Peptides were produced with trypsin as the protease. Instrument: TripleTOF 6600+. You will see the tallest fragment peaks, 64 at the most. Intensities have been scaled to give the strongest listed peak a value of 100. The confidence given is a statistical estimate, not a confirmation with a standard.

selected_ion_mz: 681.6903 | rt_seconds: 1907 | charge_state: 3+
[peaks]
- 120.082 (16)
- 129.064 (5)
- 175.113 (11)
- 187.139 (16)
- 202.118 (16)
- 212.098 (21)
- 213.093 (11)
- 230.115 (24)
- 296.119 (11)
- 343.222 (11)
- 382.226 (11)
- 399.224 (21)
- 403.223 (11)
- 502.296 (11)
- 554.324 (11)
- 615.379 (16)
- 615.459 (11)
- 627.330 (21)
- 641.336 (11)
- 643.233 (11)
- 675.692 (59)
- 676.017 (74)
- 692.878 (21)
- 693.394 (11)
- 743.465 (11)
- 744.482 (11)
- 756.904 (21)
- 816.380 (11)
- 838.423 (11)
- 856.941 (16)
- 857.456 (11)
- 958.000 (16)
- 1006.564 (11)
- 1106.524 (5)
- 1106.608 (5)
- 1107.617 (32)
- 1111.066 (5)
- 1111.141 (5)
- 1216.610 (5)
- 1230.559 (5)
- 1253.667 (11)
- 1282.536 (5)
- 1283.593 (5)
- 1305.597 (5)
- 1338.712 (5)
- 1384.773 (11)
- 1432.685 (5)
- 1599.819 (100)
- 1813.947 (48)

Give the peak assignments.
y_3+ 403.223
y_3++ 202.118
y_4+ 502.296
y_5+ 615.379
y_6+ 743.465
y_9+ 1106.608
y_10+ 1253.667
y_11++ 692.878
y_12++ 756.904
y_13+ 1599.819
y_14++ 856.941
y_15+ 1813.947
y_16++ 958.000
b_2+ 230.115
b_6-H2O+ 641.336
precursor-H2O+++ 675.692
precursor-NH3+++ 676.017
F immonium 120.082

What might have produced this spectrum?
QTTISQMFTFDKLVVER
How sure: confident, 99%

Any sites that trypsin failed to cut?
Yes, 1; the enzyme did not cut after K12.